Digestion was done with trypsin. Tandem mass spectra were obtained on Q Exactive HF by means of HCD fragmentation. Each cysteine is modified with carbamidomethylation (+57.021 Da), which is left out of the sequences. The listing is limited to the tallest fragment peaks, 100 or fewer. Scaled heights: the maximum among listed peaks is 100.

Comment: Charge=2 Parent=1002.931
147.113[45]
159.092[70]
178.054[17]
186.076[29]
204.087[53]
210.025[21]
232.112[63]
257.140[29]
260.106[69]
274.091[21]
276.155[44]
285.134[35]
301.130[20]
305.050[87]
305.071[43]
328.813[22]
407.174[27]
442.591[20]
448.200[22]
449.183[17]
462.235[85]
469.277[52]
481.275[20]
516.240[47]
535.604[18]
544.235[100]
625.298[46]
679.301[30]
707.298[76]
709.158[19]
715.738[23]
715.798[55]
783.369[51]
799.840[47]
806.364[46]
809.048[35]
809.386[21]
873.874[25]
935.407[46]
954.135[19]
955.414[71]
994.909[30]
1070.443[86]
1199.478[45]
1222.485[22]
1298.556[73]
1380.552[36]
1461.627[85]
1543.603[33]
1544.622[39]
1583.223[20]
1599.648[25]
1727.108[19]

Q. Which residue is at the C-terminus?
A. Lysine, K.

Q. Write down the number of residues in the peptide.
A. Residues: 16.

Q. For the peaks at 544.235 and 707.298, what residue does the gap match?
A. The gap amounts to 163.063; the matching residue is tyrosine (Y) at residue mass 163.063.

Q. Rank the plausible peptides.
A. CVFHYVEN(deam)GDSAYWEK, 98%

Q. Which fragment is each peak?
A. 544.235 -> b4, 1070.443 -> y9, 462.235 -> y3, 1461.627 -> y12, 707.298 -> b5, 1298.556 -> y11, 955.414 -> y8, 159.092 -> imm. W, 260.106 -> b2, 232.112 -> a2, 783.369 -> y6, 516.240 -> a4, 799.840 -> y13 2+, 806.364 -> b6, 935.407 -> b7, 625.298 -> y4, 147.113 -> y1, 1199.478 -> y10, 276.155 -> y2, 1380.552 -> b12, 285.134 -> internal FH, 1543.603 -> b13, 679.301 -> a5, 257.140 -> internal FH-CO, 407.174 -> b3, 1222.485 -> b10, 448.200 -> internal FHY, 301.130 -> internal HY

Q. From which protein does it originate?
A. Complement factor H (Cfh, P06909), residues 389 to 404; it is shared, with other genes numbering 1.

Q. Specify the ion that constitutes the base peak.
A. The signal at m/z 544.235 is annotated b4: the first 4 residues (CVFH), charge 1+.